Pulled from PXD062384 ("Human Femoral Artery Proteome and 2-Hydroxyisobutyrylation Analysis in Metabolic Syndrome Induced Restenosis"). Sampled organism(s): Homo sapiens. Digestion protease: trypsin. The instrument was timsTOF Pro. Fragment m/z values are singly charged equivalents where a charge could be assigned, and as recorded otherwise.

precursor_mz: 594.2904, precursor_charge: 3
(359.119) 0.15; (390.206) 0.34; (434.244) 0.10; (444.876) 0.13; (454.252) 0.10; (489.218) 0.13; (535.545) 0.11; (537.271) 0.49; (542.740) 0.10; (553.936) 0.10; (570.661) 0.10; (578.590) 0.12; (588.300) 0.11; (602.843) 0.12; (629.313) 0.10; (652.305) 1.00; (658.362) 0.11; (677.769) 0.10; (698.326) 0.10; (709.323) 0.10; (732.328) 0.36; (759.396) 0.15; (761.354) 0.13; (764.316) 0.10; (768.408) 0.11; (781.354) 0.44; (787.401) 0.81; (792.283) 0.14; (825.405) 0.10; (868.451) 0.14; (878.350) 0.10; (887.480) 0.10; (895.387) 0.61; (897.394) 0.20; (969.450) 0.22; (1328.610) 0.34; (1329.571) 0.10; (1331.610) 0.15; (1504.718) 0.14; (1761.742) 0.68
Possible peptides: {"MKGLIDEVNQ(deam)DFTNR": 0.98}
Molecular formula: C75H121N21O27S; Bond coverage: 9 of 14; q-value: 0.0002; Order taken from the database: G3-D6, T13-R15
Fragment annotation:
(359.119) 0.15 (internal-NQ(deam)D); (390.206) 0.34 (y(3)); (434.244) 0.10 (none); (444.876) 0.13 (none); (454.252) 0.10 (none); (489.218) 0.13 (y(8)-17^2+); (535.545) 0.11 (none); (537.271) 0.49 (y(4)); (542.740) 0.10 (none); (553.936) 0.10 (none); (570.661) 0.10 (none); (578.590) 0.12 (none); (588.300) 0.11 (none); (602.843) 0.12 (none); (629.313) 0.10 (none); (652.305) 1.00 (y(5)); (658.362) 0.11 (b(6)); (677.769) 0.10 (none); (698.326) 0.10 (none); (709.323) 0.10 (none); (732.328) 0.36 (none); (759.396) 0.15 (none); (761.354) 0.13 (y(13)^2+); (764.316) 0.10 (y(6)-17); (768.408) 0.11 (none); (781.354) 0.44 (y(6)); (787.401) 0.81 (b(7)); (792.283) 0.14 (none); (825.405) 0.10 (y(14)^2+); (868.451) 0.14 (b(8)-18); (878.350) 0.10 (y(7)-17); (887.480) 0.10 (none); (895.387) 0.61 (y(7)); (897.394) 0.20 (none); (969.450) 0.22 (none); (1328.610) 0.34 (none); (1329.571) 0.10 (none); (1331.610) 0.15 (none); (1504.718) 0.14 (y(13)-17); (1761.742) 0.68 (none)